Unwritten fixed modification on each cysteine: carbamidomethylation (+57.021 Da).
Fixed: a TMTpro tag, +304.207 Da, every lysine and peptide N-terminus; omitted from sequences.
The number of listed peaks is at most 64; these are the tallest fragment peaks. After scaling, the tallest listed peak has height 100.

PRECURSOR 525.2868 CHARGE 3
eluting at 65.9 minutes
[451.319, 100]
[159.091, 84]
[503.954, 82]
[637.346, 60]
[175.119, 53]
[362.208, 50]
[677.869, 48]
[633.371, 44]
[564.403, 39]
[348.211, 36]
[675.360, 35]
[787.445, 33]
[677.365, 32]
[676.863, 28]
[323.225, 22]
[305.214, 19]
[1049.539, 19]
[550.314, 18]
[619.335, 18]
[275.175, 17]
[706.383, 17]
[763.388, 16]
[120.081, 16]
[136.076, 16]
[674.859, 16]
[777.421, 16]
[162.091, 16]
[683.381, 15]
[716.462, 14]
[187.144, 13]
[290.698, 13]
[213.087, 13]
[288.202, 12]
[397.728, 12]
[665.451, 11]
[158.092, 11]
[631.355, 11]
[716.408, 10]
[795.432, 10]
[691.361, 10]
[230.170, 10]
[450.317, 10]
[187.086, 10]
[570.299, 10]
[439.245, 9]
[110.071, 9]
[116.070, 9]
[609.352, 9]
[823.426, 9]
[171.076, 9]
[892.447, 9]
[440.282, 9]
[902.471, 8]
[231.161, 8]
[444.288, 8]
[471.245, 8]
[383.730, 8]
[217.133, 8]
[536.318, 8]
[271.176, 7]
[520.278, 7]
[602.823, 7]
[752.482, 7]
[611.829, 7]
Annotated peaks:
175.119	y1 +R
288.202	y2 +L
536.318	y4 +FT
633.371	y5 +P
231.161	b1^2 +R
362.208	b3^2 +FD
397.728	b4^2 +A
471.245	b5^2 +M[Oxidation]
158.092	y1-17
271.176	y2-17
716.408	y6-64
787.445	y7-64
902.471	y8-64
1049.539	y9-64
706.383	b3-17
777.421	b4-17
691.361	b9-18^2
503.954	precursor-64^3
120.081	imm F
305.214	whole tag
Putative peptide: RFDAM[Oxidation]PFTLR
Probability correct: 0.99
Matched intensity: 34%
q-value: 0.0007
Protein match: Proliferation-associated protein 2G4 (PA2G4, Q9UQ80)
Position in protein: 272-281
Protein's organism: Homo sapiens
Likely also present: STGSWSTLK, 3+, precursor 525.64. Ions: y1 451.319, b3 550.314, y2 564.403, b4 637.346, y3 665.451, y4 752.482, b5 823.426

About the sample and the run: Biological source: Homo sapiens. Digestion was done with trypsin. The instrument in this experiment was Orbitrap Exploris 480; ions were fragmented by HCD.